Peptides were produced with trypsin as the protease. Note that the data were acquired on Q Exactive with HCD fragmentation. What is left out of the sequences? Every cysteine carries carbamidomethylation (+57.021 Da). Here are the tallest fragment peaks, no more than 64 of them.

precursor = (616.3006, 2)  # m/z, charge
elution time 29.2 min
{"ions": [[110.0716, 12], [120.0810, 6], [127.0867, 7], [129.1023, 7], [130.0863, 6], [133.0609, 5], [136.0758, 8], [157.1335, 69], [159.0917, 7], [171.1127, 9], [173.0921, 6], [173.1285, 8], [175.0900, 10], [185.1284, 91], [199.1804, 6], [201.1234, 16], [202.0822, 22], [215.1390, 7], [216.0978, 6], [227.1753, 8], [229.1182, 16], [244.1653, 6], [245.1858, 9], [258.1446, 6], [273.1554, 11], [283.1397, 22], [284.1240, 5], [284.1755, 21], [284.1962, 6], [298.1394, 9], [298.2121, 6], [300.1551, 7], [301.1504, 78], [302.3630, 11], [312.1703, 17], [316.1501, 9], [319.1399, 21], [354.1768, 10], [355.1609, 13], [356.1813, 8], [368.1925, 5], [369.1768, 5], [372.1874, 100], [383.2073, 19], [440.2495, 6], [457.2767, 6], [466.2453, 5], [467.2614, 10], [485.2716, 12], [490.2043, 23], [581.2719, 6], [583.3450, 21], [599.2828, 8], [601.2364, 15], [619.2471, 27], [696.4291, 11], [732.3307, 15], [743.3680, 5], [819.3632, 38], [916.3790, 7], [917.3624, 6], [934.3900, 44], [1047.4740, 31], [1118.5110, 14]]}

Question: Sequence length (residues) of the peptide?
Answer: It has 11 residues.

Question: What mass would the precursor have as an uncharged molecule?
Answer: 1230.587 Da, i.e. (m/z − 1.00728) × 2.

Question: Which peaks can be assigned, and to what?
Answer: 110.0716 H immonium, 136.0758 Y immonium, 157.1335 a2, 173.1285 internal-SI-CO, 185.1284 b2, 201.1234 internal-SI, 229.1182 internal-LD, 298.1394 internal-LDS-H2O, 298.2121 b3, 300.1551 internal-ALD, 316.1501 internal-LDS, 319.1399 y2, 490.2043 y4, 601.2364 y5-H2O, 619.2471 y5, 732.3307 y6, 819.3632 y7, 916.3790 y8-H2O, 917.3624 y8-NH3, 934.3900 y8, 1047.4740 y9, 1118.5110 y10

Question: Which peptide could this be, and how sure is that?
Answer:
1. LALDSIEGNHY [99%]

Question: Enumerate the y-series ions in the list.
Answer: y2, y4, y5, y6, y7, y8, y9 and y10.

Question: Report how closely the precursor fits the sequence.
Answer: From the calculated m/z, 616.3013, an error of -1.2 ppm follows.

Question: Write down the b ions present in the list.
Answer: b2 and b3.

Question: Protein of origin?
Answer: IcmF protein (icmF, O54529), residues 895 to 905 (not unique: other genes encoding it, 2).